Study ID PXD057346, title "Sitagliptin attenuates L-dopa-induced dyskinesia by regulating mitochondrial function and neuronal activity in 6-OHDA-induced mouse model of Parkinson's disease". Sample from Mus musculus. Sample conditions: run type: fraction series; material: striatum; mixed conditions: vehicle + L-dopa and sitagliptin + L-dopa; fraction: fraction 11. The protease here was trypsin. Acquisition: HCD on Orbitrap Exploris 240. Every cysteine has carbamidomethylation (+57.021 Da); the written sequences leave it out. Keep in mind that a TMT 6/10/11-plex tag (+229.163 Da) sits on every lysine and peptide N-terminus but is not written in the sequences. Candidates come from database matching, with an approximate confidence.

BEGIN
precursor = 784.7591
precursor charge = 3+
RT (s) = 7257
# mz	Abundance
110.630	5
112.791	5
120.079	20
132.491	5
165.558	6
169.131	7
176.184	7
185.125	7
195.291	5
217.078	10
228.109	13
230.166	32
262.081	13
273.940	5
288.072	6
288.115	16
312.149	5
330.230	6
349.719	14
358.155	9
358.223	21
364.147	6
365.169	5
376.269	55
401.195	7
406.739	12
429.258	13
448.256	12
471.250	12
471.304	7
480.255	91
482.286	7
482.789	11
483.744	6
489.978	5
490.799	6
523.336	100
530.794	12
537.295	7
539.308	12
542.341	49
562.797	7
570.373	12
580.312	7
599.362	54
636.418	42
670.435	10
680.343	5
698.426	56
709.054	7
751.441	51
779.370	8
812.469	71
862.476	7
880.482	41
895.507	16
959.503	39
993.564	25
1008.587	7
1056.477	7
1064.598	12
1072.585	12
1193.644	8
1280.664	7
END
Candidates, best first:
1) QALGVNM[+15.9949]LSEALEDLFK (99%)
PTMs: oxidation on M7; Molecular formula: C99[13C]8H176N22[15N]2O32S; Theoretical neutral mass: 2351.2812 Da; Matched intensity: 70%; Backbone bonds with an ion: 16 of 16; Taxon: Mus musculus; Stretches of unproven order: none
What each peak is: 376.269 [y1] | 523.336 [y2] | 636.418 [y3] | 751.441 [y4] | 880.482 [y5] | 993.564 [y6] | 1064.598 [y7] | 1193.644 [y8] | 1280.664 [y9] | 358.223 [b1] | 429.258 [b2] | 542.341 [b3] | 599.362 [b4] | 698.426 [b5] | 812.469 [b6] | 959.503 [b7] | 1072.585 [b8] | 862.476 [y5-H2O] | 895.507 [b7-CH4SO] | 1008.587 [b8-CH4SO] | 330.230 [a1] | 670.435 [a5] | 185.125 [internal AL] | 217.078 [internal SE] | 262.081 [internal NM[+15.9949]] | 288.115 [internal SEA] | 358.155 [internal LED] | 401.195 [internal LSEA] | 120.079 [immonium F] | 230.166 [intact tag]